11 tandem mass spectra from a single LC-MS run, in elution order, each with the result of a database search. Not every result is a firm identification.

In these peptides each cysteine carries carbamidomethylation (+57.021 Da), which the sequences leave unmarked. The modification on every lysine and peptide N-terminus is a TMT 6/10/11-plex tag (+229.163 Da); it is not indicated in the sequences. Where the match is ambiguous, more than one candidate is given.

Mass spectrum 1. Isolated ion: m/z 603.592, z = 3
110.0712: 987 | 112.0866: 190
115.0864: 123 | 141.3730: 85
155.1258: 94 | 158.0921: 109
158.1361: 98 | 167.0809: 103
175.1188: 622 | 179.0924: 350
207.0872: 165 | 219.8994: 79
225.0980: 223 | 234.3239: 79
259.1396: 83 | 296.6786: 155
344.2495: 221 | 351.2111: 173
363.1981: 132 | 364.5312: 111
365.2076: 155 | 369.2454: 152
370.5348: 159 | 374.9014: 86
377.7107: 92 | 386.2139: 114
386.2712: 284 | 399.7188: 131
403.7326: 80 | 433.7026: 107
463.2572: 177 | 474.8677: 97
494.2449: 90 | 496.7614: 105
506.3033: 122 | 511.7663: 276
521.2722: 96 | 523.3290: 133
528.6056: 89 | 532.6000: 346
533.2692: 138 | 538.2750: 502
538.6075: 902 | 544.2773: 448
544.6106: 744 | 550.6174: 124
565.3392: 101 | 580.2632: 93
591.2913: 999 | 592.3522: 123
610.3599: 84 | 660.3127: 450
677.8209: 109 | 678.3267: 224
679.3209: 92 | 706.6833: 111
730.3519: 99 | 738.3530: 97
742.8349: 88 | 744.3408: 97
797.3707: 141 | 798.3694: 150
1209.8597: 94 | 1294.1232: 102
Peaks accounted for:
immonium H: 110.0712
immonium R-NH3: 112.0866
y1-NH3: 158.0921
y1: 175.1188
y2-NH3: 259.1396
b3-H3PO4(2+): 296.6786
y3: 363.1981
b4-H3PO4(2+): 365.2076
b1: 386.2712
b2-NH3: 506.3033
b2: 523.3290
y5: 591.2913
b3-H3PO4: 592.3522
y6-H3PO4: 660.3127
y7-H3PO4: 797.3707
Candidate: RHS[Phospho]HSHS[Phospho]PMSTR
Certainty: favoured, 80%
Other contenders: RHS[Phospho]HS[Phospho]HSPMSTR [outside chance, 15%]
Protein: Transformer-2 protein homolog beta (TRA2B, P62995)
Position in protein: 93-104
Taxon: Homo sapiens

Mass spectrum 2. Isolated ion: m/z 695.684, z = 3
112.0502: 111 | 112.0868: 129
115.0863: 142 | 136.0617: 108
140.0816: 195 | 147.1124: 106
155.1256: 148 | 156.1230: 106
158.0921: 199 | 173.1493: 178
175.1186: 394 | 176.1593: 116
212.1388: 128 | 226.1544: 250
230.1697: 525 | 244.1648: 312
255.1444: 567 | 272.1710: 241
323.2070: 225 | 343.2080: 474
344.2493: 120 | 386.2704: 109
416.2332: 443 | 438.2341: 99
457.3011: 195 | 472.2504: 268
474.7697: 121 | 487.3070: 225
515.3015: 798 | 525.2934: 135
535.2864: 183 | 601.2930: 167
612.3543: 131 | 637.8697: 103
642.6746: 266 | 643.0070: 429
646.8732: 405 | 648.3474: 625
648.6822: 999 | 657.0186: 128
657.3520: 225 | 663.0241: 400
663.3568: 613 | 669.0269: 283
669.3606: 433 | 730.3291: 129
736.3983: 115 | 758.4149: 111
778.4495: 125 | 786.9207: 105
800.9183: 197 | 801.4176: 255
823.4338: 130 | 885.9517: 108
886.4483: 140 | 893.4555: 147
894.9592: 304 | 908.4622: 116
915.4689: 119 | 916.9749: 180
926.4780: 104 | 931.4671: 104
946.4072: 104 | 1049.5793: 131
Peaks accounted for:
immonium R-NH3: 112.0868
y1-NH3: 158.0921
y1: 175.1186
intact tag: 230.1697
y2-NH3: 255.1444
y2: 272.1710
y3: 343.2080
b1: 386.2704
b4-H3PO4(2+): 457.3011
y4: 472.2504
y5: 601.2930
precursor-H3PO4(3+): 663.0241
precursor-H3PO4(3+) 13C: 663.3568
y6: 730.3291
b9-H3PO4(2+): 758.4149
y8: 946.4072
Candidate: RKTS[Phospho]QSEEEEAPR
Certainty: favoured, 80%
Other contenders: RKT[Phospho]SQSEEEEAPR [outside chance, 20%]
Protein: [F-actin]-monooxygenase MICAL3 (MICAL3, Q7RTP6)
Position in protein: 682-694
Taxon: Homo sapiens

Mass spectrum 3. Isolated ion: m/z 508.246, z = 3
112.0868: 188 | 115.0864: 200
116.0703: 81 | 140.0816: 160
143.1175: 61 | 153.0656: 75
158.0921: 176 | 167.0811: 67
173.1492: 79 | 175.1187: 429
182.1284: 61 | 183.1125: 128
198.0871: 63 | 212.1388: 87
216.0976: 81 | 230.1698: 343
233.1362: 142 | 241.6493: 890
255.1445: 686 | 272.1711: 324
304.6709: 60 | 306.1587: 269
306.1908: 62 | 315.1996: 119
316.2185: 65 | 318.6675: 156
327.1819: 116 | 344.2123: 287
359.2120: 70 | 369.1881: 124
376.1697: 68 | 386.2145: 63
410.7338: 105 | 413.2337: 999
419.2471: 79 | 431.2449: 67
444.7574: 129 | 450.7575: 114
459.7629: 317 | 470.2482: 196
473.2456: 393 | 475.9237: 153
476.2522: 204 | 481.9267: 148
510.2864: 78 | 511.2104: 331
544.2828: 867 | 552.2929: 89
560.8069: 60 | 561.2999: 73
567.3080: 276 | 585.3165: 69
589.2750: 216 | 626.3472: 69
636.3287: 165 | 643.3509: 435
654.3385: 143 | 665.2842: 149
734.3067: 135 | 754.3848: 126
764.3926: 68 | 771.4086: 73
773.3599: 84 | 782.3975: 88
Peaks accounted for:
immonium R-NH3: 112.0868
y1-NH3: 158.0921
y1: 175.1187
int. SQ-H2O: 198.0871
int. SQ: 216.0976
intact tag: 230.1698
y2-NH3: 255.1445
y2: 272.1711
a1: 316.2185
b1: 344.2123
y3-NH3: 369.1881
y3: 386.2145
b2-H3PO4: 413.2337
y4: 473.2456
b3-H3PO4: 510.2864
b2: 511.2104
y5: 544.2828
b4-H3PO4: 567.3080
y6: 643.3509
b5-H3PO4: 654.3385
b4: 665.2842
b5-H2O: 734.3067
y7-NH3: 754.3848
y7: 771.4086
b6-H3PO4: 782.3975
Candidate: NS[Phospho]PGSQVASNPR
Certainty: secure, 99%
Formula: C56[13C]4H101N19[15N]O24P
Share of listed intensity explained: 56%
Bond coverage: 10 of 11
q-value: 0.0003
Protein: 5'-3' exoribonuclease 2 (XRN2, Q9H0D6)
Position in protein: 447-458
Taxon: Homo sapiens

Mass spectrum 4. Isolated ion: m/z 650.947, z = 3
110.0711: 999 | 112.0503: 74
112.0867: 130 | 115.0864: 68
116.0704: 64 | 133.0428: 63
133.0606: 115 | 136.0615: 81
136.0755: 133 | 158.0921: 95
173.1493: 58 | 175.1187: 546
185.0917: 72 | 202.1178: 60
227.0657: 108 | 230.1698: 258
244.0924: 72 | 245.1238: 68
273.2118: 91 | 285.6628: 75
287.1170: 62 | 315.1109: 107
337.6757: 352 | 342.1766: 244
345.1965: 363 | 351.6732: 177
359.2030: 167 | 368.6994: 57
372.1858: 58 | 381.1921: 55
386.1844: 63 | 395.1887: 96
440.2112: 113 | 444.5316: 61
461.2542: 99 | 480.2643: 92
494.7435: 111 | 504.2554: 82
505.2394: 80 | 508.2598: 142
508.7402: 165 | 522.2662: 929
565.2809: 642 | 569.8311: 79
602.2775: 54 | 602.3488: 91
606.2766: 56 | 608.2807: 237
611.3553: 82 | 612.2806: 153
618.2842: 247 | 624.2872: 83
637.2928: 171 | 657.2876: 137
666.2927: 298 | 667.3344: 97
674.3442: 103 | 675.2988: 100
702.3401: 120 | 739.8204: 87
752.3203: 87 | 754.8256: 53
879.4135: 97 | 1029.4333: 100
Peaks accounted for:
immonium H: 110.0711
immonium R-NH3: 112.0867
immonium Y: 136.0755
y1-NH3: 158.0921
y1: 175.1187
int. PS: 185.0917
intact tag: 230.1698
y2-NH3: 245.1238
y3-NH3: 342.1766
b1: 345.1965
b4(2+): 351.6732
y3: 359.2030
b5-H3PO4(2+): 386.1844
a2: 480.2643
y4-H2O: 504.2554
y4-NH3: 505.2394
b2: 508.2598
y4: 522.2662
b3: 565.2809
precursor-H3PO4(3+): 618.2842
y5: 637.2928
b10-H3PO4(2+): 666.2927
a4: 674.3442
b4: 702.3401
y6: 752.3203
y13-H3PO4(2+): 754.8256
Candidate: DYGHS[Phospho]SSRDDYPSR
Certainty: uncertain, 45%
Other contenders: DYGHSS[Phospho]SRDDYPSR [outside chance, 25%]; DYGHSSS[Phospho]RDDYPSR [outside chance, 25%]

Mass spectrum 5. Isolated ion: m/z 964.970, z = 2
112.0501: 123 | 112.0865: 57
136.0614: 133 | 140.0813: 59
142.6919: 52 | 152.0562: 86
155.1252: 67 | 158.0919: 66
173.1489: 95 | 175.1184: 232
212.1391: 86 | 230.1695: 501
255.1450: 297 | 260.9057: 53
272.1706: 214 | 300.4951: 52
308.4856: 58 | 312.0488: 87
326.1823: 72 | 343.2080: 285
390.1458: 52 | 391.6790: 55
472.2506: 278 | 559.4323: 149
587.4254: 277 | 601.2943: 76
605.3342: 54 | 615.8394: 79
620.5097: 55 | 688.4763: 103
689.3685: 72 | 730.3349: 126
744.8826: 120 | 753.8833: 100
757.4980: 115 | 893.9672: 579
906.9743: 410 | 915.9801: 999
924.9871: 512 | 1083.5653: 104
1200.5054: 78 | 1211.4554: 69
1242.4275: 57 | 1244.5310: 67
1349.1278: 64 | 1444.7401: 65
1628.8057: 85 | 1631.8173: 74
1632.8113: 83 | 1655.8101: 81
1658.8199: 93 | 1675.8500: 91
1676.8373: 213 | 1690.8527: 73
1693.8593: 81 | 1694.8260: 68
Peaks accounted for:
immonium R-NH3: 112.0865
y1-NH3: 158.0919
y1: 175.1184
intact tag: 230.1695
y2-NH3: 255.1450
y2: 272.1706
y3-NH3: 326.1823
y3: 343.2080
y4: 472.2506
a1: 559.4323
b1: 587.4254
y5: 601.2943
b7-H3PO4(2+): 615.8394
b2: 688.4763
y6: 730.3349
b9-H3PO4(2+): 744.8826
b3-H3PO4: 757.4980
precursor-H3PO4(2+): 915.9801
y11-H3PO4: 1244.5310
Candidate: KTS[Phospho]QSEEEEAPR
Certainty: uncertain, 60%
Other contenders: KTSQS[Phospho]EEEEAPR [uncertain, 40%]
Protein: [F-actin]-monooxygenase MICAL3 (MICAL3, Q7RTP6)
Position in protein: 683-694
Taxon: Homo sapiens

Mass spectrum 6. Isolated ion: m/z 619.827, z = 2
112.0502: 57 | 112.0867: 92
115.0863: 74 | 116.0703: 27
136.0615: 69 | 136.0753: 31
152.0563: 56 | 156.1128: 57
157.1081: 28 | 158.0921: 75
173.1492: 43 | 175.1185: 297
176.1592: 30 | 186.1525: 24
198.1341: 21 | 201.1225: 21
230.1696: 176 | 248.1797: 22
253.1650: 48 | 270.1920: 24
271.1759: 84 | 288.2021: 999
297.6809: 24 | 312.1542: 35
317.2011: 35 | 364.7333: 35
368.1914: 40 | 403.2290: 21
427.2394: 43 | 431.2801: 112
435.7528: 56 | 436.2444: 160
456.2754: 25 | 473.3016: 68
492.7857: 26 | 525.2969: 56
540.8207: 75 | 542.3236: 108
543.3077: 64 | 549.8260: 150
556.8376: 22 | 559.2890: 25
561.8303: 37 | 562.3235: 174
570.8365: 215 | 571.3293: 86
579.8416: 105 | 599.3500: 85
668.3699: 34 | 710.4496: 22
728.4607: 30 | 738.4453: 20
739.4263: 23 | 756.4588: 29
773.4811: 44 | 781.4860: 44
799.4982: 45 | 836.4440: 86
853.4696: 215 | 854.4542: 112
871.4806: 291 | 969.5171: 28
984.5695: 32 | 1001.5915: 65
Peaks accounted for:
immonium R-NH3: 112.0867
y1-H2O: 157.1081
y1-NH3: 158.0921
y1: 175.1185
intact tag: 230.1696
y2-H2O: 270.1920
y2-NH3: 271.1759
y2: 288.2021
int. PVD: 312.1542
b1: 317.2011
y3: 403.2290
b6-H3PO4(2+): 427.2394
b2-NH3: 456.2754
b2: 473.3016
b3-H3PO4: 542.3236
precursor-H3PO4(2+): 570.8365
y5: 599.3500
y6-H3PO4: 668.3699
b5-H3PO4: 738.4453
b6-H3PO4: 853.4696
Candidate: SRS[Phospho]PVDLR
Certainty: secure, 99%
Formula: C46[13C]4H89N15[15N]O18P
Share of listed intensity explained: 50%
Bond coverage: 6 of 7
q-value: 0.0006
Protein: Serine/threonine-protein kinase PRP4 homolog (PRP4K, Q13523)
Position in protein: 292-299
Taxon: Homo sapiens

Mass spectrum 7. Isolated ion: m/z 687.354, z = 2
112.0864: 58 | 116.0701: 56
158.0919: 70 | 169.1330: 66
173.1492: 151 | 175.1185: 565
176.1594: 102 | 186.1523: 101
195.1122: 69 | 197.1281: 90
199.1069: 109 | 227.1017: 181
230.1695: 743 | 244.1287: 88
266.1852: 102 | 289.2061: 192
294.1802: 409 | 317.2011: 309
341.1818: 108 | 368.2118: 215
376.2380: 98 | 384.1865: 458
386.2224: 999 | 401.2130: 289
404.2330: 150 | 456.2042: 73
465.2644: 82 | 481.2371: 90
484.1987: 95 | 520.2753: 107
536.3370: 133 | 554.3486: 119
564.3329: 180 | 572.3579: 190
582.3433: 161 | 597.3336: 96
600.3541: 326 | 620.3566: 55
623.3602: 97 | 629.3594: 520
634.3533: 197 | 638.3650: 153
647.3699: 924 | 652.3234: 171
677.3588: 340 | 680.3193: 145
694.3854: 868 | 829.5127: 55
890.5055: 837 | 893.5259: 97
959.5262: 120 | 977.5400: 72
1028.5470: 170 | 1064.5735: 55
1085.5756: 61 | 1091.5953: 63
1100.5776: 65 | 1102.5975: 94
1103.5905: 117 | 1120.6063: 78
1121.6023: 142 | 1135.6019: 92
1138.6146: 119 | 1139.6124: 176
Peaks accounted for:
immonium R-NH3: 112.0864
y1-NH3: 158.0919
int. PV-CO: 169.1330
y1: 175.1185
int. PP: 195.1122
int. PV: 197.1281
int. PE-CO: 199.1069
int. PE: 227.1017
intact tag: 230.1695
a1: 289.2061
int. PVP: 294.1802
b1: 317.2011
y3-NH3: 384.1865
b2-H3PO4: 386.2224
y3: 401.2130
a2: 456.2042
b2: 484.1987
int. PPVPE: 520.2753
b4-H3PO4: 582.3433
y5: 597.3336
precursor-H3PO4(2+): 638.3650
a4: 652.3234
y6-NH3: 677.3588
b4: 680.3193
y6: 694.3854
y8: 890.5055
y9-H3PO4: 959.5262
Candidate: SS[Phospho]PVPPVPER
Certainty: secure, 98%
Formula: C55[13C]4H98N14[15N]O20P
Share of listed intensity explained: 58%
Bond coverage: 6 of 9
Protein: Protein FAM83H (FAM83H, Q6ZRV2)
Position in protein: 924-933
Taxon: Homo sapiens

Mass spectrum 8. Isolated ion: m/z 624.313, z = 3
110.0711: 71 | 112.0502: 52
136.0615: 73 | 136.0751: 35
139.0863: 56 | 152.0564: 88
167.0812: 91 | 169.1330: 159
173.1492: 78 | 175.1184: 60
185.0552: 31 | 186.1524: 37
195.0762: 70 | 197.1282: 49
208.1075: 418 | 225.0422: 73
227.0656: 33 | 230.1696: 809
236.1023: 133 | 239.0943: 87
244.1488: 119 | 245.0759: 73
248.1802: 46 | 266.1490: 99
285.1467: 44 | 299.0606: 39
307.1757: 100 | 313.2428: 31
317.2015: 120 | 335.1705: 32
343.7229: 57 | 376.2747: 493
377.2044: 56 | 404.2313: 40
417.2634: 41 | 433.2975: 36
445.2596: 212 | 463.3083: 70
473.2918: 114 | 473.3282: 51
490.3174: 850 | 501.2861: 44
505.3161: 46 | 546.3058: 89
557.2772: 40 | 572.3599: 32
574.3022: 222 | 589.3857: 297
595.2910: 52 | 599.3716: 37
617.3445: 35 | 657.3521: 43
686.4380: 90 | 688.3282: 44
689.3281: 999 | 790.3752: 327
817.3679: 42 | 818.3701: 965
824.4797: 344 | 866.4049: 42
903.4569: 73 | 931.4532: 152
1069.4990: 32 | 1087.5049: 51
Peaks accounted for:
int. PV-CO: 169.1330
int. PV: 197.1282
int. ED-H2O: 227.0656
intact tag: 230.1696
int. ED: 245.0759
b1: 317.2015
y4(2+): 343.7229
y1: 376.2747
a2: 417.2634
b2: 445.2596
y2-NH3: 473.2918
y2: 490.3174
a3: 546.3058
b3-NH3: 557.2772
y3-NH3: 572.3599
b3: 574.3022
y3: 589.3857
y4: 686.4380
b4: 689.3281
a5: 790.3752
b5: 818.3701
a6: 903.4569
b6: 931.4532
b8-H3PO4: 1087.5049
Candidate: SQEDEISS[Phospho]PVNK
Certainty: favoured, 70%
Other contenders: SQEDEIS[Phospho]SPVNK [outside chance, 30%]
Protein: Telomere-associated protein RIF1 (RIF1, Q5UIP0)
Position in protein: 2189-2200
Taxon: Homo sapiens

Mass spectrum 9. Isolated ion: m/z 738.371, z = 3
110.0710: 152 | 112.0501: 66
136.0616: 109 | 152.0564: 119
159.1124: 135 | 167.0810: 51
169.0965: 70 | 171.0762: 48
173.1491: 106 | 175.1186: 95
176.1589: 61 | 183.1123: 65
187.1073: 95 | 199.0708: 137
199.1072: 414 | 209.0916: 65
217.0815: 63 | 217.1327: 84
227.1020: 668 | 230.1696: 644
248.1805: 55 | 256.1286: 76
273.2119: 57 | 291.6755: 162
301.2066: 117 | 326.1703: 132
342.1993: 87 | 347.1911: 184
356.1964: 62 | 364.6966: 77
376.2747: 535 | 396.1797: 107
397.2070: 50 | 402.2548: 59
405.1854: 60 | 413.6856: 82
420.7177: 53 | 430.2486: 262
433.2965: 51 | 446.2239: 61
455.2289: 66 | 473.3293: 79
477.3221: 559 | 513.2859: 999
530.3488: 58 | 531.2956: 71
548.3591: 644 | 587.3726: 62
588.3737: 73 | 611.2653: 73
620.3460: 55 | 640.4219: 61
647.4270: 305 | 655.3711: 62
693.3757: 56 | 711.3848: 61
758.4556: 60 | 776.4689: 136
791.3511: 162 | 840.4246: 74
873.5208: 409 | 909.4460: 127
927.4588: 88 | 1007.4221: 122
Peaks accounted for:
int. SV-CO: 159.1124
int. SV-H2O: 169.0965
int. SV: 187.1073
int. ES-H2O: 199.0708
int. PT: 199.1072
int. EP-H2O: 209.0916
int. ES: 217.0815
int. EP: 227.1020
intact tag: 230.1696
a1: 273.2119
b1: 301.2066
int. PEV: 326.1703
y1: 376.2747
int. PEVA: 397.2070
a2: 402.2548
b2: 430.2486
y2: 477.3221
b3-H3PO4: 513.2859
y3-H2O: 530.3488
y3: 548.3591
b3: 611.2653
y4: 647.4270
b5-H3PO4: 711.3848
y5-H2O: 758.4556
y5: 776.4689
b5-H2O: 791.3511
b6-H3PO4: 840.4246
y6: 873.5208
b7-H3PO4: 927.4588
b7-H2O: 1007.4221
Candidate: AET[Phospho]PTESVSEPEVATK
Certainty: secure, 98%
Formula: C86[13C]8H156N19[15N]2O37P
Share of listed intensity explained: 72%
Bond coverage: 9 of 15
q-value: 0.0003
Protein: DNA ligase 1 (LIG1, P18858)
Position in protein: 193-208
Taxon: Homo sapiens

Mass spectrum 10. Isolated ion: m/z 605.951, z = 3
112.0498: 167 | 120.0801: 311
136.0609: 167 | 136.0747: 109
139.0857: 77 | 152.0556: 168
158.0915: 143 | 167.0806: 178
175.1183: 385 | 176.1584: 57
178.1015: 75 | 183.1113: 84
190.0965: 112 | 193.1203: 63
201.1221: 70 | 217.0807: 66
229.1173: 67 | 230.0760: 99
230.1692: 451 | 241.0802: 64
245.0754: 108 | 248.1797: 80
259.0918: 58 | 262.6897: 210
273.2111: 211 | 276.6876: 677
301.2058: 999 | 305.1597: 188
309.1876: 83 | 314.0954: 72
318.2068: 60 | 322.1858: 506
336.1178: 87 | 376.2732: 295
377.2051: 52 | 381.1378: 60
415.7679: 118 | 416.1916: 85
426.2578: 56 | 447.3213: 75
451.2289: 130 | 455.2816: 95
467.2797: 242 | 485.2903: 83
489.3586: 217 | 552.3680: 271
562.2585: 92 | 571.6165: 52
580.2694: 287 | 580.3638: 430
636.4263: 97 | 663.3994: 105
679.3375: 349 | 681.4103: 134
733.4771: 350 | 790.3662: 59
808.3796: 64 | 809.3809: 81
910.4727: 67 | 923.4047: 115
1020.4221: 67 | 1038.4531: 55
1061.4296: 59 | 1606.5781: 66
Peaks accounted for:
immonium F: 120.0801
y1-NH3: 158.0915
y1: 175.1183
int. EV-CO: 201.1221
int. DE-CO: 217.0807
int. EV: 229.1173
int. ND: 230.0760
intact tag: 230.1692
int. EE-H2O: 241.0802
int. DE: 245.0754
int. EE: 259.0918
a1: 273.2111
b1: 301.2058
y2-NH3: 305.1597
y2: 322.1858
y3: 451.2289
b3-H3PO4: 467.2797
y4-H2O: 562.2585
y4: 580.2694
b4-H3PO4: 580.3638
y5: 679.3375
b5-H3PO4: 681.4103
y6-H2O: 790.3662
y6: 808.3796
b7-H3PO4: 910.4727
y7: 923.4047
y8-NH3: 1020.4221
Candidate: APS[Phospho]LTNDEVEEFR
Certainty: uncertain, 55%
Other contenders: APSLT[Phospho]NDEVEEFR [uncertain, 40%]
Protein: Probable ATP-dependent RNA helicase DDX10 (DDX10, Q13206)
Position in protein: 537-549
Taxon: Homo sapiens

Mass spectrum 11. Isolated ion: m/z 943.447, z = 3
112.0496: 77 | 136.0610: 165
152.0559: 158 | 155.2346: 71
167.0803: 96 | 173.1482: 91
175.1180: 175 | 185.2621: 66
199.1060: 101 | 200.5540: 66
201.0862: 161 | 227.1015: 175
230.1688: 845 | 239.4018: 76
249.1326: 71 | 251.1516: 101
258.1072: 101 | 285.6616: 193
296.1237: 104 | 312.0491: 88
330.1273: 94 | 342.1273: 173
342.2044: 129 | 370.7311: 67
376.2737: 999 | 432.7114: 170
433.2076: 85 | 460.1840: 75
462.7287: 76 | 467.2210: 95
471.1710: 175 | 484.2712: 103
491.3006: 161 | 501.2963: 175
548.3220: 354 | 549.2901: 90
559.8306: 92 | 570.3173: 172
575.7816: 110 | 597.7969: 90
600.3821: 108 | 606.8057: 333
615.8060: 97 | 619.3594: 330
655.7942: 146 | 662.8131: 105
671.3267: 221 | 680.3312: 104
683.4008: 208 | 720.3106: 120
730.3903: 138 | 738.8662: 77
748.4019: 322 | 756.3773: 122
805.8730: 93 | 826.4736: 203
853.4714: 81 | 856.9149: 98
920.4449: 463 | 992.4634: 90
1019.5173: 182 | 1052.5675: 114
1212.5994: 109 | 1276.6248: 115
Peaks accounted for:
int. PE-CO: 199.1060
int. AE: 201.0862
int. PE: 227.1015
intact tag: 230.1688
b2(2+): 251.1516
int. GAE: 258.1072
b3-H3PO4(2+): 285.6616
int. PED: 342.1273
b4-H3PO4(2+): 342.2044
y1: 376.2737
b5-H2O(2+): 432.7114
b5-NH3(2+): 433.2076
int. PEDE: 471.1710
b2-NH3: 484.2712
y2: 491.3006
b2: 501.2963
y3: 548.3220
b8-H3PO4(2+): 549.2901
b3-H3PO4: 570.3173
b9-H3PO4(2+): 606.8057
y4: 619.3594
b9(2+): 655.7942
b10-H3PO4(2+): 671.3267
b4-H3PO4: 683.4008
b10(2+): 720.3106
y5-H2O: 730.3903
y5: 748.4019
b12-H3PO4(2+): 756.3773
y7: 920.4449
y8: 1019.5173
b9-H3PO4: 1212.5994
y11: 1276.6248
Candidate: RDS[Phospho]LTSPEDELGAEVGDEAGDK
Certainty: probable, 95%
Formula: C108[13C]8H189N28[15N]2O49P
Share of listed intensity explained: 70%
Bond coverage: 11 of 21
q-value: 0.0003
Protein: Protein FAM171A2 (FAM171A2, A8MVW0)
Position in protein: 787-808
Taxon: Homo sapiens

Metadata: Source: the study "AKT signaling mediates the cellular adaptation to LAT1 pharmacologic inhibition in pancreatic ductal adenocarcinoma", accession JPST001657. The sample is from Homo sapiens. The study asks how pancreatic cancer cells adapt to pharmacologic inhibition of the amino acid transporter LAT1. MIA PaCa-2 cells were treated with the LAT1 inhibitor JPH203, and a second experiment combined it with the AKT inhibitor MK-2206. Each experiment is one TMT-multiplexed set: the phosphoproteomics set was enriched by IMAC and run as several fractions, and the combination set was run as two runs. Cell lysates digested, labelled with tandem mass tags, phosphopeptides enriched by immobilized metal affinity chromatography (stepwise elution fractions); LC-MS/MS on a Q Exactive with MS2-based TMT quantitation. The digest was prepared with trypsin. Run on Q Exactive.